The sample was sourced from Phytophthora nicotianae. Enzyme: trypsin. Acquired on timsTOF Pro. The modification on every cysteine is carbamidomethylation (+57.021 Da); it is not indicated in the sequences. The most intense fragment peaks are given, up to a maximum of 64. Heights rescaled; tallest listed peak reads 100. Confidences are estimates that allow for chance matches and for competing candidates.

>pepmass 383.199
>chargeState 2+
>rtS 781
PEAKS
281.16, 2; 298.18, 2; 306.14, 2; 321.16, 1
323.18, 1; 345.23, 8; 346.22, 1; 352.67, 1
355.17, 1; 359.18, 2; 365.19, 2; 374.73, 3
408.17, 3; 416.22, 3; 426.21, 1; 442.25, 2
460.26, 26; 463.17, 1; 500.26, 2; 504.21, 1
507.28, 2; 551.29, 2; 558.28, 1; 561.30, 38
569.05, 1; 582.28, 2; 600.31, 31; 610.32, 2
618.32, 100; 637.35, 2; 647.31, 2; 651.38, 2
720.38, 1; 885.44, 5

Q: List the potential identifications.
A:
1. FGTN(deam)GLR [98%]

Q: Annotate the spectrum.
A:
306.14  b3
345.23  y3
442.25  y4-H2O
460.26  y4
561.30  y5
600.31  y6-H2O
618.32  y6